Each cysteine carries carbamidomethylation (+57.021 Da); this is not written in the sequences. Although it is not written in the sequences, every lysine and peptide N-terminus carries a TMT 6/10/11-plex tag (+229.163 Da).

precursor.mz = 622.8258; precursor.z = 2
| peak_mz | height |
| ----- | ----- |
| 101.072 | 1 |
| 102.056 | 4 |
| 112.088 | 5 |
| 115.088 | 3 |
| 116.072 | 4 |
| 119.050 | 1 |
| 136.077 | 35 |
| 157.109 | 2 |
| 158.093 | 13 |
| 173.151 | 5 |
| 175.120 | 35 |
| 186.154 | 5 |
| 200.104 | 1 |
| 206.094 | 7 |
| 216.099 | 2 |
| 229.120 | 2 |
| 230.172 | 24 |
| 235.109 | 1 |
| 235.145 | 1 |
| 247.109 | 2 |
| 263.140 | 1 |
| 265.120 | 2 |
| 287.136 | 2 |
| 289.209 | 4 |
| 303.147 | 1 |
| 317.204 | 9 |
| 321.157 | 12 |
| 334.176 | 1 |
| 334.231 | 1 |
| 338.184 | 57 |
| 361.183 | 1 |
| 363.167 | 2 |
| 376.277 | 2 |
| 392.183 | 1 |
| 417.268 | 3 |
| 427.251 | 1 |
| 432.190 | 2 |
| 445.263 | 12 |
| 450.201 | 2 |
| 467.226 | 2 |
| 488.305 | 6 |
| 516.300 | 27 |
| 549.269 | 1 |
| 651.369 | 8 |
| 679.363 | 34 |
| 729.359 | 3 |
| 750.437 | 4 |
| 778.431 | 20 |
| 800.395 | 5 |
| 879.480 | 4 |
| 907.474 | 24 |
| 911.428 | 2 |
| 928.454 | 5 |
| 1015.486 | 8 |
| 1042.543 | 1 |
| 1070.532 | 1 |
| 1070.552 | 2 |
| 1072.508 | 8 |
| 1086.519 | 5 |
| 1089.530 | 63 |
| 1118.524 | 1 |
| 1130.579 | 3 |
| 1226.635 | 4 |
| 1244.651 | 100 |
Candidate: SQAYVEYR (prob. 0.99)
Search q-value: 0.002
From protein: Chaperone SurA (surA, Q0KEA9)
Residues: 479-486
Organism: Cupriavidus necator
Measured neutral mass: 1243.637 Da
Order taken from the database: none
Peak annotations:
101.072 → immonium Q
102.056 → immonium E
112.088 → immonium R-NH3
136.077 → immonium Y
157.109 → y1-H2O
158.093 → y1-NH3
175.120 → y1
200.104 → internal QA
229.120 → internal VE
230.172 → intact tag
235.109 → internal AY
235.145 → internal YV-CO
263.140 → internal YV
289.209 → a1
317.204 → b1
321.157 → y2-NH3
334.176 → internal AYV
338.184 → y2
363.167 → internal QAY
392.183 → internal YVE
417.268 → a2
427.251 → b2-H2O
445.263 → b2
450.201 → y3-NH3
467.226 → y3
488.305 → a3
516.300 → b3
549.269 → y4-NH3
651.369 → a4
679.363 → b4
729.359 → y5
750.437 → a5
778.431 → b5
800.395 → y6
879.480 → a6
907.474 → b6
911.428 → y7-NH3
928.454 → y7
1042.543 → a7
1070.532 → b7
1244.651 → precursor

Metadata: Sample from Cupriavidus necator H16. Sample conditions: strain: H16; material: cells. Digest: trypsin. Data were collected on Q Exactive. Fragment peaks have been charge-reduced to 1+ wherever their charge could be determined.